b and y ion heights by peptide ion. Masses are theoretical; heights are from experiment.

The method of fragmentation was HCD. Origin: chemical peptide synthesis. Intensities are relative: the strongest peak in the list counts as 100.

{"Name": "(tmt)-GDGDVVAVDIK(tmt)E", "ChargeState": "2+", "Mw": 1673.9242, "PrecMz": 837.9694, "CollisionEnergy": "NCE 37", "mz_values": [287.192, 402.219, 459.240, 505.318, 574.267, 618.402, 673.335, 733.429, 764.443, 772.404, 832.498, 843.441, 903.535, 942.509, 1002.603, 1057.536, 1101.672, 1170.620, 1216.699, 1273.720, 1388.747], "intensity_values": [6, 31, 4, 27, 100, 62, 45, 25, 18, 46, 15, 46, 28, 21, 13, 73, 17, 9, 2, 11, 4], "label": ["b1", "b2", "b3", "y2", "b4", "y3", "b5", "y4", "b11^2", "b6", "y5", "b7", "y6", "b8", "y7", "b9", "y8", "b10", "y9", "y10", "y11"]}

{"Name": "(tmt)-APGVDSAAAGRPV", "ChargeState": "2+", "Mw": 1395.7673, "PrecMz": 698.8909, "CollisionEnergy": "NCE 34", "mz_values": [215.139, 301.207, 371.240, 398.260, 428.262, 455.282, 548.791, 554.350, 570.336, 591.825, 640.351, 641.373, 669.377, 728.405, 756.409, 827.446, 843.432, 898.483, 942.500, 969.520, 999.522, 1026.542, 1096.575], "intensity_values": [23, 100, 1, 1, 2, 3, 15, 5, 3, 60, 3, 4, 32, 42, 3, 5, 8, 6, 2, 3, 4, 2, 67], "label": ["y2", "b1", "y3", "b2", "y4", "b3", "y12^2", "b4", "y6", "b11^2", "b12^2", "y7", "b5", "y8", "b6", "b7", "y9", "b8", "y10", "b9", "y11", "b10", "y12"]}

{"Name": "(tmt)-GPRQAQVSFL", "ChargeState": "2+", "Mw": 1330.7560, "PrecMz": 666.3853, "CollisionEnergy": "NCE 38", "mz_values": [132.102, 279.170, 287.192, 366.202, 370.224, 434.254, 465.271, 483.788, 527.304, 540.346, 600.838, 668.404, 739.441, 867.500, 966.568, 1045.579, 1053.600, 1200.669], "intensity_values": [9, 39, 9, 4, 13, 93, 1, 46, 100, 6, 20, 1, 4, 14, 6, 3, 10, 1], "label": ["y1", "y2", "b1", "y3", "b5^2", "b6^2", "y4", "b7^2", "b8^2", "b3", "b9^2", "b4", "b5", "b6", "b7", "y9", "b8", "b9"]}

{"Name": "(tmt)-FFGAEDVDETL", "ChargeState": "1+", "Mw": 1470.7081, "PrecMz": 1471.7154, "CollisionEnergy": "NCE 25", "mz_values": [377.239, 524.307, 581.328, 652.366, 781.408, 896.435, 995.504, 1095.484, 1110.531, 1239.573, 1340.621], "intensity_values": [13, 20, 9, 21, 30, 93, 51, 13, 100, 51, 47], "label": ["b1", "b2", "b3", "b4", "b5", "b6", "b7", "y10", "b8", "b9", "b10"]}

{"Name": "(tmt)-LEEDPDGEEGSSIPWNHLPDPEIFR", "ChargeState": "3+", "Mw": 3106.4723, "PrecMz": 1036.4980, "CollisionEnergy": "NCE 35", "mz_values": [175.119, 343.254, 435.271, 472.297, 601.339, 661.367, 716.366, 760.886, 813.419, 873.446, 928.446, 985.468, 986.531, 1114.510, 1123.589, 1237.632, 1243.553, 1300.574, 1387.606, 1423.712, 1474.638, 1520.765, 1587.722], "intensity_values": [9, 6, 7, 6, 9, 100, 50, 5, 2, 30, 20, 7, 13, 14, 8, 6, 5, 3, 3, 3, 9, 19, 8], "label": ["y1", "b1", "y3", "b2", "b3", "y5", "b4", "y12^2", "b5", "y7", "b6", "b7", "y8", "b8", "y9", "y10", "b9", "b10", "b11", "y11", "b12", "y12", "b13"]}

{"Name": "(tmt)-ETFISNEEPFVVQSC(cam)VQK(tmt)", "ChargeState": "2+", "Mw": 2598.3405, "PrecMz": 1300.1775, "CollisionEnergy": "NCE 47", "mz_values": [359.213, 376.276, 460.260, 504.334, 603.403, 607.329, 720.413, 763.433, 807.445, 850.465, 921.488, 978.524, 1050.531, 1179.573], "intensity_values": [95, 37, 100, 20, 8, 78, 26, 5, 12, 5, 9, 2, 8, 6], "label": ["b1", "y1", "b2", "y2", "y3", "b3", "b4", "y4", "b5", "y5", "b6", "y6", "b7", "b8"]}

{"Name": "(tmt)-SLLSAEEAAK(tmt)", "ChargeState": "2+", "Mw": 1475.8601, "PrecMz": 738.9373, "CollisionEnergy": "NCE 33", "mz_values": [317.202, 376.276, 430.286, 447.313, 518.350, 543.370, 630.402, 647.393, 701.440, 776.435, 830.482, 847.472, 934.504, 959.525, 1030.562, 1047.588, 1101.599, 1160.672], "intensity_values": [59, 57, 78, 46, 59, 92, 51, 41, 32, 38, 49, 49, 100, 46, 43, 54, 32, 27], "label": ["b1", "y1", "b2", "y2", "y3", "b3", "b4", "y4", "b5", "y5", "b6", "y6", "y7", "b7", "b8", "y8", "b9", "y9"]}

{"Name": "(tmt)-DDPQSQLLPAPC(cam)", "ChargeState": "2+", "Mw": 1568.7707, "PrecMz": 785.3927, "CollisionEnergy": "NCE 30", "mz_values": [179.048, 276.101, 345.197, 347.138, 444.191, 460.224, 557.277, 685.335, 772.367, 900.426, 1013.508, 1126.594, 1223.647, 1294.684], "intensity_values": [9, 100, 1, 3, 24, 9, 4, 4, 2, 10, 21, 43, 2, 13], "label": ["y1", "y2", "b1", "y3", "y4", "b2", "y5", "b4", "b5", "b6", "y9", "b8", "b9", "b10"]}

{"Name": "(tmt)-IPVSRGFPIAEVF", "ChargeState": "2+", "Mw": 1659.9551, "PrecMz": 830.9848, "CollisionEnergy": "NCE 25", "mz_values": [166.086, 265.155, 343.254, 493.803, 539.375, 598.871, 634.390, 659.861, 675.371, 698.911, 748.445, 986.598, 1318.715], "intensity_values": [3, 5, 84, 4, 3, 9, 9, 2, 6, 58, 100, 8, 61], "label": ["y1", "y2", "b1", "b7^2", "b3", "b9^2", "b10^2", "y12^2", "y6", "b11^2", "b12^2", "b7", "y12"]}

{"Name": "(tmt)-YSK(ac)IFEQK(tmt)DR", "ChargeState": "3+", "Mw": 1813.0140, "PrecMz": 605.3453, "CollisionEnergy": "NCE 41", "mz_values": [175.119, 290.146, 324.206, 325.689, 388.235, 393.234, 452.756, 480.266, 526.290, 582.832, 647.404, 650.371, 667.885, 711.401, 762.945, 763.455, 775.462, 820.458, 904.505, 910.524, 1039.566, 1051.573, 1164.657], "intensity_values": [100, 6, 4, 4, 17, 24, 3, 18, 7, 8, 3, 70, 7, 26, 3, 41, 10, 25, 6, 10, 9, 18, 7], "label": ["y1", "y2", "y3^2", "b3^2", "y4^2", "b1", "y5^2", "b2", "y6^2", "y7^2", "y3", "b3", "y8^2", "y9^2", "b8^2", "b4", "y4", "b9^2", "y5", "b5", "b6", "y6", "y7"]}

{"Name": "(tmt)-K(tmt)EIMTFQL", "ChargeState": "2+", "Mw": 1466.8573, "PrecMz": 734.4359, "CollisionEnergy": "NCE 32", "mz_values": [132.102, 260.160, 407.229, 480.801, 531.325, 587.428, 604.859, 668.889, 716.471, 829.555, 960.595, 1061.643, 1208.711], "intensity_values": [3, 14, 3, 48, 88, 8, 66, 100, 11, 11, 13, 13, 8], "label": ["y1", "y2", "y3", "b4^2", "b5^2", "b1", "b6^2", "b7^2", "b2", "b3", "b4", "b5", "b6"]}

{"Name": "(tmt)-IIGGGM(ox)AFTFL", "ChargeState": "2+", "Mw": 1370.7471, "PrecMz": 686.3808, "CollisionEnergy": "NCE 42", "mz_values": [132.102, 279.170, 343.254, 456.338, 513.360, 570.381, 627.403, 774.438, 845.475, 992.544], "intensity_values": [2, 14, 25, 19, 8, 10, 100, 34, 21, 2], "label": ["y1", "y2", "b1", "b2", "b3", "b4", "b5", "b6", "b7", "b8"]}

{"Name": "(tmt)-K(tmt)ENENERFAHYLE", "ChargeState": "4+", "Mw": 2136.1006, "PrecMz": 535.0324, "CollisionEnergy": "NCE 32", "mz_values": [148.060, 261.145, 358.739, 453.586, 480.282, 502.609, 526.288, 571.974, 626.328, 664.023, 788.928, 857.457], "intensity_values": [4, 6, 1, 2, 1, 1, 12, 100, 17, 1, 4, 6], "label": ["y1", "y2", "b2^2", "b7^3", "b4^2", "b8^3", "b9^3", "b10^3", "b11^3", "b12^3", "b9^2", "b10^2"]}